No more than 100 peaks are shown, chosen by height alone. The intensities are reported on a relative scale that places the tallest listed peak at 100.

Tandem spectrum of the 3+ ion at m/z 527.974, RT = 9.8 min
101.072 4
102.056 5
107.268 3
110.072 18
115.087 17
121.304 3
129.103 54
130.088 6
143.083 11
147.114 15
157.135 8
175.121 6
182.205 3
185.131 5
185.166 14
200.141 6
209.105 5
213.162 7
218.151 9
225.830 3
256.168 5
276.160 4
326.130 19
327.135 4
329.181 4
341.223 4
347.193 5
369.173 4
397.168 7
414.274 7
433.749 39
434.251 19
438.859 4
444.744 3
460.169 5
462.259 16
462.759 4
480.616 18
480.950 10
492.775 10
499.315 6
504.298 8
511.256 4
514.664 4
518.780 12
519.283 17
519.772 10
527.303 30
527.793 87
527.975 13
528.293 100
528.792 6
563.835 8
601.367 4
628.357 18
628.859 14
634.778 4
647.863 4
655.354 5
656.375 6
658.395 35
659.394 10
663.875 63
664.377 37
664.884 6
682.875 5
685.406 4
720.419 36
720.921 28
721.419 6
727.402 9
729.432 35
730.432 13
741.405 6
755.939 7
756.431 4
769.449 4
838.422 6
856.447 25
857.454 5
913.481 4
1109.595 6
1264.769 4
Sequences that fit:
  AALAEEKARVEPVAK 0.99
Mods: none
Calculated monoisotopic mass: 1580.8886 Da
Matched intensity: 39%
Protein's organism: Acididesulfobacillus acetoxydans
Neutral mass: 1580.900 Da
Residues the ladder does not order: K7-E11, P12-V13
Peak labels:
y1+ 147.114
y2+ 218.151
y4+ 414.274
y9++ 499.315
y10++ 563.835
y11++ 628.357
y12++ 663.875
y13++ 720.419
y13+++ 480.616
y14++ 755.939
y14+++ 504.298
b2+ 143.083
b3+ 256.168
y1-H2O+ 129.103
y1-NH3+ 130.088
y2-H2O+ 200.141
b9-NH3++ 462.259
a2+ 115.087
parent+++ 527.975
E immonium 102.056
b9-NH3++ 13C 462.759
y13+++ 13C 480.950
y11++ 13C 628.859
y12++ 13C 664.377
y12++ 13C2 664.884
y13++ 13C 720.921
y13++ 13C2 721.419
Apparently also in the isolation window: MGHAGAIIER, 2+, precursor 527.78. Ions: y1+ 175.121, b3+ 326.130, b4+ 397.168, y5+ 601.367, y6+ 658.395, y7+ 729.432

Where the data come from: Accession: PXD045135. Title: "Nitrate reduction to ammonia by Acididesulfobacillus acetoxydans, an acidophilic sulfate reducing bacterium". Organism of origin: Acididesulfobacillus acetoxydans. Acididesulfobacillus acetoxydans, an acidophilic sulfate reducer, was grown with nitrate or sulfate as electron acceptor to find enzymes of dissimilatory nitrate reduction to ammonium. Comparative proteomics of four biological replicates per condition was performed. Conditions of this sample: strain: DSM 29876; material: cells; medium: anoxic basal medium with glycerol and yeast extract; time: mid-exponential phase; treatment: sulfate as electron acceptor (20 mM sulfate). Digestion was done with trypsin. Instrument: Orbitrap Exploris 480, HCD.